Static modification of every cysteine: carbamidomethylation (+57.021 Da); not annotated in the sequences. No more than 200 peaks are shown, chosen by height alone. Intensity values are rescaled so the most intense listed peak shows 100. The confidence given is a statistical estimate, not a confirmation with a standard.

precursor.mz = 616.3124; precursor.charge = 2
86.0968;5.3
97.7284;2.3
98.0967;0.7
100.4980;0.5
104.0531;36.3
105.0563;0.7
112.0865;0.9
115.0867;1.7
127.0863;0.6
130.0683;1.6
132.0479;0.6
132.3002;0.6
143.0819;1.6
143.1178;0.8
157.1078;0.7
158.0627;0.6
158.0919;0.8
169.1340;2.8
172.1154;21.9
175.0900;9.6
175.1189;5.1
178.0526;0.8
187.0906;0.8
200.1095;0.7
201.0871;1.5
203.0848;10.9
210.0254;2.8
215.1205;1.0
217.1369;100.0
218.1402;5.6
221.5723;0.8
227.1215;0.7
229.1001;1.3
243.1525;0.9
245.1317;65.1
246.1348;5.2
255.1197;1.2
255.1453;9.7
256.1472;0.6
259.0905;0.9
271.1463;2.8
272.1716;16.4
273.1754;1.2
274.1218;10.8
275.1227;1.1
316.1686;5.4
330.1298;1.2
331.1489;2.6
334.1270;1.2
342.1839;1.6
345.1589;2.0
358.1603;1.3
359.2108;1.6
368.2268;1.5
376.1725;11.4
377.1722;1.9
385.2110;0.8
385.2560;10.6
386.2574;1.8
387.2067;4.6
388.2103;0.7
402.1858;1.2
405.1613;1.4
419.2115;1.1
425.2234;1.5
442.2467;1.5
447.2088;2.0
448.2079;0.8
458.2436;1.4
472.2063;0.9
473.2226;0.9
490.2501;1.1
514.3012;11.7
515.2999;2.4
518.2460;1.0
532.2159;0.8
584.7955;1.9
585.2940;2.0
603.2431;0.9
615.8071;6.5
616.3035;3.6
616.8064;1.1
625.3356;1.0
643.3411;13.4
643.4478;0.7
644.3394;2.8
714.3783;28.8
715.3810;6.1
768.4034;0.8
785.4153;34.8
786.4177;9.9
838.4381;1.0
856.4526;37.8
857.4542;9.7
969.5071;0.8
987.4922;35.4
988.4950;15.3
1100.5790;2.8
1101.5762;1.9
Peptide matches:
1. MLMAAAEELPR | 99%
Modifications: none
Bonds covered: 10 of 10
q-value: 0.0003
From protein: Malic enzyme (CHLRE_06g268750v5, A0A2K3DN65)
Species: Chlamydomonas reinhardtii
Measured neutral mass: 1230.610 Da
Marked peaks:
  175.1189 y1 +R
  272.1716 y2 +P
  385.2560 y3 +L
  514.3012 y4 +E
  643.3411 y5 +E
  714.3783 y6 +A
  785.4153 y7 +A
  856.4526 y8 +A
  987.4922 y9 +M
  1100.5790 y10 +L
  245.1317 b2 +ML
  376.1725 b3 +M
  447.2088 b4 +A
  518.2460 b5 +A
  157.1078 y1-H2O
  158.0919 y1-NH3
  255.1453 y2-NH3
  368.2268 y3-NH3
  625.3356 y5-H2O
  838.4381 y8-H2O
  227.1215 b2-H2O
  358.1603 b3-H2O
  217.1369 a2
  419.2115 a4
  490.2501 a5
  115.0867 int AA-CO
  143.0819 int AA
  175.0900 int MA-CO
  201.0871 int AE
  203.0848 int MA
  259.0905 int EE
  274.1218 int MAA
  316.1686 int LMA
  330.1298 int AEE
  345.1589 int MAAA
  387.2067 int LMAA
  86.0968 Imm-L/I
  104.0531 Imm-M
  112.0865 Imm-R-NH3
  105.0563 Imm-M iso1
  218.1402 a2 iso1
  246.1348 b2 iso1
  256.1472 y2-NH3 iso1
  273.1754 y2 iso1
  275.1227 int MAA iso1
  377.1722 b3 iso1
  386.2574 y3 iso1
  388.2103 int LMAA iso1
  448.2079 b4 iso1
  515.2999 y4 iso1
  644.3394 y5 iso1
  715.3810 y6 iso1
  786.4177 y7 iso1
  857.4542 y8 iso1
  988.4950 y9 iso1
  1101.5762 y10 iso1

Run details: Organism of origin: Chlamydomonas reinhardtii. Proteolysis was carried out with trypsin. The spectra were recorded on Q Exactive.